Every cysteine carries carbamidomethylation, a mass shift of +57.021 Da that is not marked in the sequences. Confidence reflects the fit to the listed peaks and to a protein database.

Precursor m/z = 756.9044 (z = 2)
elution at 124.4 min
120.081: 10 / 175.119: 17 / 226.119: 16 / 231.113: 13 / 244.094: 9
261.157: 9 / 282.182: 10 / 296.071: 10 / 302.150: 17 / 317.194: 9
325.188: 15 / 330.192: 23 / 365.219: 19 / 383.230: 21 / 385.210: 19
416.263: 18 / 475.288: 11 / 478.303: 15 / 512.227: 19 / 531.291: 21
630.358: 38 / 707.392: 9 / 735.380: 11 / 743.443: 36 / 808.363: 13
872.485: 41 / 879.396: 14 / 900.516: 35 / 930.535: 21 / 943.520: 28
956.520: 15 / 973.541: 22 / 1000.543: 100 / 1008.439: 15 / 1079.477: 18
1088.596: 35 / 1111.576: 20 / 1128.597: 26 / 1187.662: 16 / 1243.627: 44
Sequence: VGIDQGAEIVDVAAR
Est. probability: 99%
Mods: none
Elemental formula: C64H109N19O23
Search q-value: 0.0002
Protein: Probable fatty acid synthase Fas (Fatty acid synthetase) (fas, P95029)
Position in protein: 1300-1314
Organism: Mycobacterium tuberculosis
Observed mass: 1511.794 Da
Order not fixed by the main ion series: V1-I3
Assignments: 175.119 [y1] | 244.094 [int(DQ)] | 317.194 [y3] | 385.210 [b4] | 416.263 [y4] | 531.291 [y5] | 630.358 [y6] | 743.443 [y7] | 872.485 [y8] | 943.520 [y9] | 1000.543 [y10] | 1111.576 [y11-NH3] | 1128.597 [y11] | 1243.627 [y12]
Likely co-fragmented peptide: FTALAEAGDEQFGR (2+, m/z 756.36): 808.363 [y7] | 879.396 [y8] | 1008.439 [y9] | 1079.477 [y10]

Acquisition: The biological source of the sample is Mycobacterium tuberculosis H37Rv. The sample was digested using trypsin. For these measurements the instrument was Orbitrap Eclipse.